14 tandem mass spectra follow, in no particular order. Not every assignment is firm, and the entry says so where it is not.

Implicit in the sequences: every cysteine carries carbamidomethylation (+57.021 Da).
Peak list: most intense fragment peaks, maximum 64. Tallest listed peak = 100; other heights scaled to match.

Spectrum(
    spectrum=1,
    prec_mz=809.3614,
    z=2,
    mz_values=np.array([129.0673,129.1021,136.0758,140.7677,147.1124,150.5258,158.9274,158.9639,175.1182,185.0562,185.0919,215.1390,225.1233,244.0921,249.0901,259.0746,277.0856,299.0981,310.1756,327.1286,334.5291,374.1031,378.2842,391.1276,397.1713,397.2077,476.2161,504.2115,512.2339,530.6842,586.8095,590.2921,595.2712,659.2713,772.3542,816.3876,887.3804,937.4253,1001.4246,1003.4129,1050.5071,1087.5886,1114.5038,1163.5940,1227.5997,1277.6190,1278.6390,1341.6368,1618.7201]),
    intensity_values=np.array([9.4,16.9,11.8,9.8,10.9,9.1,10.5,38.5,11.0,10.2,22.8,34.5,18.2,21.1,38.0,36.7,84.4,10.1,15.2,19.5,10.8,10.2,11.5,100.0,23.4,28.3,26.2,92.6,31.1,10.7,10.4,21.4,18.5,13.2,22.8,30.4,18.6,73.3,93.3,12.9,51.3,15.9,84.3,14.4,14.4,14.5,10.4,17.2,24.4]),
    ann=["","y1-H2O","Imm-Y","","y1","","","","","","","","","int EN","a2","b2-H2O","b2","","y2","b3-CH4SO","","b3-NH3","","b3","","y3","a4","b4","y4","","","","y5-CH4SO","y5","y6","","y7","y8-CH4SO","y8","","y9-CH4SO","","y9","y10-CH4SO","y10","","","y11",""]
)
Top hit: M[+15.9949]ENLINDLM[+15.9949]DSYK (99%)
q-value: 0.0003
From protein: histidine kinase (NVIE_001570, A0A060HME2)
Protein positions: 453-465

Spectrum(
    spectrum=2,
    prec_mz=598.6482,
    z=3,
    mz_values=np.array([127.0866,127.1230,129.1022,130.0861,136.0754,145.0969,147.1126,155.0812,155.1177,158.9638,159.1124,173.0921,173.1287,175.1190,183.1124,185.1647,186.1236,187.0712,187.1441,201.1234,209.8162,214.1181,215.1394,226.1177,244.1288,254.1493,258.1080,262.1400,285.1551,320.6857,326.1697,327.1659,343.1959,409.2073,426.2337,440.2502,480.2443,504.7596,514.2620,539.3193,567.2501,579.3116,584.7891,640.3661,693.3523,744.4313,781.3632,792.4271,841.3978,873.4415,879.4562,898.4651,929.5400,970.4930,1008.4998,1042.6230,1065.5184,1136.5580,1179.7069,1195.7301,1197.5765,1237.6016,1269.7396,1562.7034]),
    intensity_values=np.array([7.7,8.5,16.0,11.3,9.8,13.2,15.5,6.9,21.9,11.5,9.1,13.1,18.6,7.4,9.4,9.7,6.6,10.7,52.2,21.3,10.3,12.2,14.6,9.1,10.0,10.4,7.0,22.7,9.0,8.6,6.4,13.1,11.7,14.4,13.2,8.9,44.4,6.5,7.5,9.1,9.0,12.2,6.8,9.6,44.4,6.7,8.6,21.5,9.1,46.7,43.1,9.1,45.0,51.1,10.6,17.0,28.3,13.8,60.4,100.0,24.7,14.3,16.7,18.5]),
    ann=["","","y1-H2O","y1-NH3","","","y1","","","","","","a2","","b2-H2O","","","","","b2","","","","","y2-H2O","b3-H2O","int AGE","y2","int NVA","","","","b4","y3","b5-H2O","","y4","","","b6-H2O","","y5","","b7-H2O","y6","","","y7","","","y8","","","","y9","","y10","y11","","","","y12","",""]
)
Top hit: VTAATITAGESVNVAFDK (99%)
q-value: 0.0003
From protein: Putative Copper binding protein, plastocyanin/azurin family (NVIE_014370, A0A060HJH3)
Protein positions: 167-184

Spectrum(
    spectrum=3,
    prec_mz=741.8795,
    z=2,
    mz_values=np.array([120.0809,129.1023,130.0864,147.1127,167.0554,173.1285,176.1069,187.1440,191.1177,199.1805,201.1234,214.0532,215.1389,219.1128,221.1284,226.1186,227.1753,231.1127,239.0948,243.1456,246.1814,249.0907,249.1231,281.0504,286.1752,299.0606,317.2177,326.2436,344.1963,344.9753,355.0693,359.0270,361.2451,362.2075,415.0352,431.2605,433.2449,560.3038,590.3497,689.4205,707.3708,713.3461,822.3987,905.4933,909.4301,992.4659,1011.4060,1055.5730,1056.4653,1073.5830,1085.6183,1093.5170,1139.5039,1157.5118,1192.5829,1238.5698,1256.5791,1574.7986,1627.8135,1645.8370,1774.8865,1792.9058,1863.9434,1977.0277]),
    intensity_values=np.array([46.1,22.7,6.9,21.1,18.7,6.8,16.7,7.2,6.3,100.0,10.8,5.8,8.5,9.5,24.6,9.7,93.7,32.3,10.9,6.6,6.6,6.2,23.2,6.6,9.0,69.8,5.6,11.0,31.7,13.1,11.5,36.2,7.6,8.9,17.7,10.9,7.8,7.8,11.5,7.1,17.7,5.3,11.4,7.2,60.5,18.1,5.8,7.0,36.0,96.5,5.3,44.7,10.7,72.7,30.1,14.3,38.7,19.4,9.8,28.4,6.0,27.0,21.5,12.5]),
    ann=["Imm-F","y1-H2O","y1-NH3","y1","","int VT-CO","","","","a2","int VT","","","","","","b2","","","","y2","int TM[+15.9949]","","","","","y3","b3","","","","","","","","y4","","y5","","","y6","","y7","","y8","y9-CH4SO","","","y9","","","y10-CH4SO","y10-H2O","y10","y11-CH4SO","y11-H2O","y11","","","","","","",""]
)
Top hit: LIVTM[+15.9949]SDFENAVK (99%)
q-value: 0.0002
From protein: AAA family ATPase, CDC48 subfamily protein (cdc48-6, A0A060HU21)
Protein positions: 418-430

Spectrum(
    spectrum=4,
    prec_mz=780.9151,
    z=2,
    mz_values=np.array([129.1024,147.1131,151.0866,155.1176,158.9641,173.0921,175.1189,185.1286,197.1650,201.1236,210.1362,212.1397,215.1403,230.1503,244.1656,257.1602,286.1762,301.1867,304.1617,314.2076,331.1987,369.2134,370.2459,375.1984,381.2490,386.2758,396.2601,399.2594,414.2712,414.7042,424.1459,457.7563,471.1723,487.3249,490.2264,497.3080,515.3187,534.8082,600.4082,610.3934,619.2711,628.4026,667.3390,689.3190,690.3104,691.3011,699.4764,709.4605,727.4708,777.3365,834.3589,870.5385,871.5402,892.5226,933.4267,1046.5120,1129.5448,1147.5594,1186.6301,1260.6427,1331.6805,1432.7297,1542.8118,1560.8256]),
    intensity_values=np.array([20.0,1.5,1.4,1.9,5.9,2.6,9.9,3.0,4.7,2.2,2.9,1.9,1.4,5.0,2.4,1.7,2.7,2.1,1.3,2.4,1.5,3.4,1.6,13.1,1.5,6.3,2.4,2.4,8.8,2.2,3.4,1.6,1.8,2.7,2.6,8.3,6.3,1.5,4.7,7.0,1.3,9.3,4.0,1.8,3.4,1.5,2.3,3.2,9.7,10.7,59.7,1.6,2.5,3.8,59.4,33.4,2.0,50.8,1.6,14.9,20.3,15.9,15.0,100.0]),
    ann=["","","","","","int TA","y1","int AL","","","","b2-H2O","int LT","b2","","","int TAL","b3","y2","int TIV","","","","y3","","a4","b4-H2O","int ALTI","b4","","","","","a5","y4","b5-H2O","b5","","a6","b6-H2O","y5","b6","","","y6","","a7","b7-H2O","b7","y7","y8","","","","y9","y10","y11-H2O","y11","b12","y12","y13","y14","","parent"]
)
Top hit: KTALTIVGSAEDAER (99%)
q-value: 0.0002
From protein: A-type ATP synthase subunit I (atpI, A0A060HN12)
Protein positions: 195-209

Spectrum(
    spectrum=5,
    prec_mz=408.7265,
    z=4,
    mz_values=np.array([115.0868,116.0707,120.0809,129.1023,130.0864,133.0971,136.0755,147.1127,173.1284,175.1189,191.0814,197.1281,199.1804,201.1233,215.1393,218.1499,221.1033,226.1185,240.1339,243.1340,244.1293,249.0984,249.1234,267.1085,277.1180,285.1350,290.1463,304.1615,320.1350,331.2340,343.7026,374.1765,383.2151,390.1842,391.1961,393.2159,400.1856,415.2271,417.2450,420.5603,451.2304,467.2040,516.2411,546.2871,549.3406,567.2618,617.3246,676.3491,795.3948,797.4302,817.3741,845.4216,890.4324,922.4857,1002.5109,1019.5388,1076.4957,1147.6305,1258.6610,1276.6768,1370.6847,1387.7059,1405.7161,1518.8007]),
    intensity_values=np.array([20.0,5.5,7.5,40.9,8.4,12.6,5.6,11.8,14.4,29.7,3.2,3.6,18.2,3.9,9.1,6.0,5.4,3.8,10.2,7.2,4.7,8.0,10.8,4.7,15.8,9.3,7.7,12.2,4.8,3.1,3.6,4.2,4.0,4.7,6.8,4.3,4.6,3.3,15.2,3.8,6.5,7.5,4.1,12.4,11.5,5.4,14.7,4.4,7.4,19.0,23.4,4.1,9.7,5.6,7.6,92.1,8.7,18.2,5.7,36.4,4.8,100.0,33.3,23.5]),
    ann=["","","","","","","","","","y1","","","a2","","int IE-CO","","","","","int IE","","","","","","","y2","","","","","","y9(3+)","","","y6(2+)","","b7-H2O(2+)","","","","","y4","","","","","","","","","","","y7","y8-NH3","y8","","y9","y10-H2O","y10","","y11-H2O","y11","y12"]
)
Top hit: IIEEKPHLRPEDR (99%)
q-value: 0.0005
From protein: Putative Uncharacterized membrane-associated protein (NVIE_015120, A0A060HRC9)
Protein positions: 438-450

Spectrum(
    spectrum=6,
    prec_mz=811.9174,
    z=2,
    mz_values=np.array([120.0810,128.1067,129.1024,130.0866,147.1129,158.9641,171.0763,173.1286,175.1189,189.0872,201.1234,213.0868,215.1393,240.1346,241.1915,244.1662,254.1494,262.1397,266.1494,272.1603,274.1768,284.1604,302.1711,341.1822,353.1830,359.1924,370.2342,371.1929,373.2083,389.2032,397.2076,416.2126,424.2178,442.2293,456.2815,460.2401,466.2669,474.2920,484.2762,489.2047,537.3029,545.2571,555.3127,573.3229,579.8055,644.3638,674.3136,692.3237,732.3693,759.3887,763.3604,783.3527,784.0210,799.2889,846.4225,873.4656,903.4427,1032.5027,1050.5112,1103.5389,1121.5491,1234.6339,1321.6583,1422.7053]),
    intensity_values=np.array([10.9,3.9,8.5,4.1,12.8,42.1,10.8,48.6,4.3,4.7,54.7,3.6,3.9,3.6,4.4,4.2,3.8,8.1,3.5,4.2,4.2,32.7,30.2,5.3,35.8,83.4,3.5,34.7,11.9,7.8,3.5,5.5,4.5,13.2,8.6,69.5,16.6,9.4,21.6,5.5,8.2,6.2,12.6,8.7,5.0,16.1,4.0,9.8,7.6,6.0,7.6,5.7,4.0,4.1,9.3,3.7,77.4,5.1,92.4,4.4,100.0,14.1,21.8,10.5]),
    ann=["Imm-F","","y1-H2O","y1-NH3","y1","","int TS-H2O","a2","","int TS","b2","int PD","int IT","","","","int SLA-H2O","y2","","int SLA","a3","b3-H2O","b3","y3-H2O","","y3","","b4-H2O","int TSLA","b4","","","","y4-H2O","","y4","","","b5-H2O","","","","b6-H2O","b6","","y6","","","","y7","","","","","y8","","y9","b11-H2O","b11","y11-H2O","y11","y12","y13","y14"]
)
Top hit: SITSLAFGSDAITPDK (99%)
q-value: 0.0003
From protein: PsbP C-terminal domain-containing protein (NVIE_006030, A0A060HMK5)
Protein positions: 199-214

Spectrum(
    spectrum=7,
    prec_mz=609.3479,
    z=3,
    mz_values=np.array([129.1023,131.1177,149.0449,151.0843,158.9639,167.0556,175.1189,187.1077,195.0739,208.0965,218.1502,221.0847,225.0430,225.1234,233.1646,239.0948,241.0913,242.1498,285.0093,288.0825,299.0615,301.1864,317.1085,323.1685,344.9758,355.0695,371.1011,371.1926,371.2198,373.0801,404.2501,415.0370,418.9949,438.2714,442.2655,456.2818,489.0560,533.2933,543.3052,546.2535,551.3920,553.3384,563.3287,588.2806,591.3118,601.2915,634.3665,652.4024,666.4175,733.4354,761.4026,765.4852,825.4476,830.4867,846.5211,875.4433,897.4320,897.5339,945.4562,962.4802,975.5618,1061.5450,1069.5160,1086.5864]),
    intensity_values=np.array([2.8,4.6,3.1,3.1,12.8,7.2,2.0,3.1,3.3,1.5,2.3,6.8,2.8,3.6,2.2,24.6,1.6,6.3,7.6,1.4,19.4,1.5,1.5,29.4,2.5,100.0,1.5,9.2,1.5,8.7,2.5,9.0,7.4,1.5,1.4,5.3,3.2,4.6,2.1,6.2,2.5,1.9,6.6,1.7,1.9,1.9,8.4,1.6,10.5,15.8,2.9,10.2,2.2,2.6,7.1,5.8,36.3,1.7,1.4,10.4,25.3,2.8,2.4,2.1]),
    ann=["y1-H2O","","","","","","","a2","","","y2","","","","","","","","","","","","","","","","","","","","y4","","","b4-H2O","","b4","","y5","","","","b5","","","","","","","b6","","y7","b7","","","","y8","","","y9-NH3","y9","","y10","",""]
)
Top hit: DVKLPIVVSNDIESVAK (90%)
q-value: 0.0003
From protein: 50S ribosomal protein L4p (rpl4p, A0A060HNB3)
Protein positions: 146-162

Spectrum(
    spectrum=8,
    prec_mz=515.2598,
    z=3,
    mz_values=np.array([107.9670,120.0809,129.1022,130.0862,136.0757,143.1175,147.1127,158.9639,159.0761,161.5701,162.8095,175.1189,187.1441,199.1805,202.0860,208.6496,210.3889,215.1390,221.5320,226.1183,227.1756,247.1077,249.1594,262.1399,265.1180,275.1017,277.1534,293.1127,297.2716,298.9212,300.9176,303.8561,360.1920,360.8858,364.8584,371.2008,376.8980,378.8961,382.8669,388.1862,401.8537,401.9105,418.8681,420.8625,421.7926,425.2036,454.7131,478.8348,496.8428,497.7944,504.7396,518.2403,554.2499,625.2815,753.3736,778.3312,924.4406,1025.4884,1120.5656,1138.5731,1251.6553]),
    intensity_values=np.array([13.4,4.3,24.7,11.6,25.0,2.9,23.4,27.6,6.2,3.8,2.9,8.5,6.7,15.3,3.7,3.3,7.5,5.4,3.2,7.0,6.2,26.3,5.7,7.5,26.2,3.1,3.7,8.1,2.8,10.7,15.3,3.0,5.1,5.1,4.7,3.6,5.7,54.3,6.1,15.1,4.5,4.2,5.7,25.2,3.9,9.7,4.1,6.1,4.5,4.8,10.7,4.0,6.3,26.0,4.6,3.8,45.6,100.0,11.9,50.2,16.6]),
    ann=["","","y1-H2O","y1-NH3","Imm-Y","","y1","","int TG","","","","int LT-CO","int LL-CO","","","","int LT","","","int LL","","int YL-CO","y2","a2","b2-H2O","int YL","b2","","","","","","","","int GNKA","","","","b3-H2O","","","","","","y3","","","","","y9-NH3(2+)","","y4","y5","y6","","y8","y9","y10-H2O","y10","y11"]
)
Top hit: EYLLTGNKAEYDK (99%)
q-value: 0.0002
From protein: Uncharacterized protein (NVIE_007020, A0A060HI14)
Protein positions: 132-144

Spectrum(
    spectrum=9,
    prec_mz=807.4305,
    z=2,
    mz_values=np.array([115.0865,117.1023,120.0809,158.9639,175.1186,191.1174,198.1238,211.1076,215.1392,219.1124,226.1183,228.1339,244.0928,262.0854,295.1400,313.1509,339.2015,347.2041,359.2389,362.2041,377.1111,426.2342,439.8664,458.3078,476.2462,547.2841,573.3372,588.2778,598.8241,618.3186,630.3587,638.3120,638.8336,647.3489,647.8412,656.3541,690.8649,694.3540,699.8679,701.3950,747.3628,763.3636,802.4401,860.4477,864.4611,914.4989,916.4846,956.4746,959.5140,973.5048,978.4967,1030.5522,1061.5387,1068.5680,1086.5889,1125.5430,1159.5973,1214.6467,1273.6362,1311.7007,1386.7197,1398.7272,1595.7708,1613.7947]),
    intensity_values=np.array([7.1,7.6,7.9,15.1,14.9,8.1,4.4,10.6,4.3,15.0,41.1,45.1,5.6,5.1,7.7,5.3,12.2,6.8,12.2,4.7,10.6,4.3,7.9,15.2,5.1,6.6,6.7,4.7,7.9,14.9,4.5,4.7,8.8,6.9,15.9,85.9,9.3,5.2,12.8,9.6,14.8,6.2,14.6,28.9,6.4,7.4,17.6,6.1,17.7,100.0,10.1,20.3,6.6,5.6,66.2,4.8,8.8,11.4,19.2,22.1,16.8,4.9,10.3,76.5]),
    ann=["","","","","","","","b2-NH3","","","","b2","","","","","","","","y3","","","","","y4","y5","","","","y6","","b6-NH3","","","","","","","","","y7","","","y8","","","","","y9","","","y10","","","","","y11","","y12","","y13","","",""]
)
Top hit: VQINEAVLEAANSQK (99%)
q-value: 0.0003
From protein: histidine kinase (NVIE_005590, A0A060HDF3)
Protein positions: 407-421

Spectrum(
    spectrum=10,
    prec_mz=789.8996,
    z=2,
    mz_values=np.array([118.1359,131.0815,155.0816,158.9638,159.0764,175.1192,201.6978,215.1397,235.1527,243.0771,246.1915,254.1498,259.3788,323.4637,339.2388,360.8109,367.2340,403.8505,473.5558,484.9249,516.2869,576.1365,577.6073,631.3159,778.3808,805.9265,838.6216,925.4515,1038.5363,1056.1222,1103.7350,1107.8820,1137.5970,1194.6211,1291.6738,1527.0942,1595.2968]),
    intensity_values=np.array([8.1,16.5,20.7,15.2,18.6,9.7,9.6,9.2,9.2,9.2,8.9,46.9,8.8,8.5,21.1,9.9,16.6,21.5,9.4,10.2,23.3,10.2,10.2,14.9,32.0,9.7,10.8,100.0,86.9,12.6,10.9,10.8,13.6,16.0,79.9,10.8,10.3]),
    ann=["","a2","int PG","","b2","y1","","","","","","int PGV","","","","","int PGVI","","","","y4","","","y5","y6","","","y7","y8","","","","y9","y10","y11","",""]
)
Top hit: SAEPGVIFFDNINR (99%)
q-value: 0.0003
From protein: Vitamin B12-dependent ribonucleotide reductase (nrdZ, A0A060HI75)
Protein positions: 503-516

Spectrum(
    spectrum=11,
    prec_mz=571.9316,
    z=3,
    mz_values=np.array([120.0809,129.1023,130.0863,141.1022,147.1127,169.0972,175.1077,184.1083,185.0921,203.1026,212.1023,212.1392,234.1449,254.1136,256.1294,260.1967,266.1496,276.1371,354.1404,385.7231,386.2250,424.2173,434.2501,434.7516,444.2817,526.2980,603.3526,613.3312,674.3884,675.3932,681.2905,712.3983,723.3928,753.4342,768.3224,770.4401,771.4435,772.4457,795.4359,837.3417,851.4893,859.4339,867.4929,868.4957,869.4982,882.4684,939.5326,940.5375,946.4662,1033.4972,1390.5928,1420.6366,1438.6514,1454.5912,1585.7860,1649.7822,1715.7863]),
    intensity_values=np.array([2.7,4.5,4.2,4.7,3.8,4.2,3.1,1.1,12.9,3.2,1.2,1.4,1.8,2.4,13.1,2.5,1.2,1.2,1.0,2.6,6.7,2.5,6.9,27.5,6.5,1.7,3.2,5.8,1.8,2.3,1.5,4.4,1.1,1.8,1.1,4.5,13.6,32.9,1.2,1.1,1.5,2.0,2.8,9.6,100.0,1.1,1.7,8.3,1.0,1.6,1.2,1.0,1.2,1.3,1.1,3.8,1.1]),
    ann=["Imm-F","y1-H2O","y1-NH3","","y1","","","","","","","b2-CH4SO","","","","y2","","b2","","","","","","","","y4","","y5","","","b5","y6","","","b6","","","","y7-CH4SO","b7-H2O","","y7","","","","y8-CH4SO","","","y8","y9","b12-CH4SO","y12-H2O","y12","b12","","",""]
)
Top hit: M[+15.9949]KEEFSSM[+15.9949]VSHELK (90%)
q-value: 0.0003
From protein: histidine kinase (NVIE_001570, A0A060HME2)
Protein positions: 400-413

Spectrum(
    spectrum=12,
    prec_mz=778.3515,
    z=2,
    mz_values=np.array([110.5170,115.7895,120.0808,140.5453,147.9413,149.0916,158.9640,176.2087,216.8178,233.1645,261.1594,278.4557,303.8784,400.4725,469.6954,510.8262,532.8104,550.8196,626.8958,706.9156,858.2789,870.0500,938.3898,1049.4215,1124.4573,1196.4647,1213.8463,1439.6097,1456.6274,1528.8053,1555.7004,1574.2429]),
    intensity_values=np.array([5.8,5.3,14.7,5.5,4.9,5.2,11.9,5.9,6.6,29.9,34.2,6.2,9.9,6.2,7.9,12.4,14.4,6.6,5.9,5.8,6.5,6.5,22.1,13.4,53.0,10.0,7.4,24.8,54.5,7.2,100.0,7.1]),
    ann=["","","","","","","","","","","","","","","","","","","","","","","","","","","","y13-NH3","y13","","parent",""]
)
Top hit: VLDGNVSEVSM[+15.9949]M[+15.9949]DK (60%)

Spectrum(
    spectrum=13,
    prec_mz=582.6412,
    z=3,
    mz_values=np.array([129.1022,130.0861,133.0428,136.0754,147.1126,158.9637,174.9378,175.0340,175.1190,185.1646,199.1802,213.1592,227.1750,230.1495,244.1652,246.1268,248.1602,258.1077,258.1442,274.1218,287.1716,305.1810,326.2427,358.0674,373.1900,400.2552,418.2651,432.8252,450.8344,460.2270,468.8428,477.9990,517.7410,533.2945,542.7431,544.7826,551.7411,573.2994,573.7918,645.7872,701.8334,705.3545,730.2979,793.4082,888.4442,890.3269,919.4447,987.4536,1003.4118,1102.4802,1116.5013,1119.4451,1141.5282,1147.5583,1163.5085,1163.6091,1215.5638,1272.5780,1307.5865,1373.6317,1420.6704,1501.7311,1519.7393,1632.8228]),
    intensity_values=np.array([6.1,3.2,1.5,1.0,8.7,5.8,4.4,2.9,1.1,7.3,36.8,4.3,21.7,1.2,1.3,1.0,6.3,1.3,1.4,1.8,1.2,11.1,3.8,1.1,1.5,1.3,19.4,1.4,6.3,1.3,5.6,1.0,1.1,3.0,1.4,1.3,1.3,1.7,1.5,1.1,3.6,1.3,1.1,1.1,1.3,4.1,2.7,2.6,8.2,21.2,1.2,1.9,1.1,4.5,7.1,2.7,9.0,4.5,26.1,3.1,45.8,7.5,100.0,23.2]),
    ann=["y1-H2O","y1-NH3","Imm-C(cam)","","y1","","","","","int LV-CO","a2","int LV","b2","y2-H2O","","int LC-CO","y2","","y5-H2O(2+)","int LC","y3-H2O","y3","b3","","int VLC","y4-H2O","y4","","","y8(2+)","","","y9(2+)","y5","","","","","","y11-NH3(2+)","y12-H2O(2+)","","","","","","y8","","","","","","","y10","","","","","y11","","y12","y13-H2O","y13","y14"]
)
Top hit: LLVLCIDRDDDIGTK (99%)
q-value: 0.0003
From protein: DUF373 family protein (NVIE_017130, A0A060HR39)
Protein positions: 27-41

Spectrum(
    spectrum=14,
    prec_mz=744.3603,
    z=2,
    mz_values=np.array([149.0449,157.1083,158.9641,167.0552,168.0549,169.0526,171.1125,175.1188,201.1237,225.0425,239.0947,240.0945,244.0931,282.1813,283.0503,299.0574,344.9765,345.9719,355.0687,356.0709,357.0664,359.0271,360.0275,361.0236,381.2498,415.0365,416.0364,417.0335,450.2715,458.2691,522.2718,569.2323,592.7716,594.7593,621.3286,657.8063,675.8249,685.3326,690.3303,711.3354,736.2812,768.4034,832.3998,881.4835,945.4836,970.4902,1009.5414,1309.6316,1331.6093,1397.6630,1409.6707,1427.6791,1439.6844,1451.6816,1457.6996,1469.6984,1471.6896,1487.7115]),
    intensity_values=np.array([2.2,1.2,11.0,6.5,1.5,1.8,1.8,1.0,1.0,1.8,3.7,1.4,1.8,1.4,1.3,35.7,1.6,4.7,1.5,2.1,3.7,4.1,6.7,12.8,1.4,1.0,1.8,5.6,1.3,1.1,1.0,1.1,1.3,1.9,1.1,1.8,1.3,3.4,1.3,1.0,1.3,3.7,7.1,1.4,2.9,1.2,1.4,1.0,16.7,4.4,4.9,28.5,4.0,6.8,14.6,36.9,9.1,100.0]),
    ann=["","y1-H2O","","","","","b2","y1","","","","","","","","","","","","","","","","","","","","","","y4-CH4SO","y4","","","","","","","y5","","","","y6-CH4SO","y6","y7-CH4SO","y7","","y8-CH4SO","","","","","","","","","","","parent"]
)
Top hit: IGEDQIFYLM[+15.9949]SR (90%)
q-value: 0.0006
From protein: FeS cluster assembly protein SufB (sufB, A0A060HPK8)
Protein positions: 411-422

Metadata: Biological source: Nitrososphaera viennensis EN76. Digestion protease: trypsin. The instrument in this experiment was Q Exactive HF. The peak lists were processed by MaxQuant, which moves fragments of known charge to their 1+ m/z.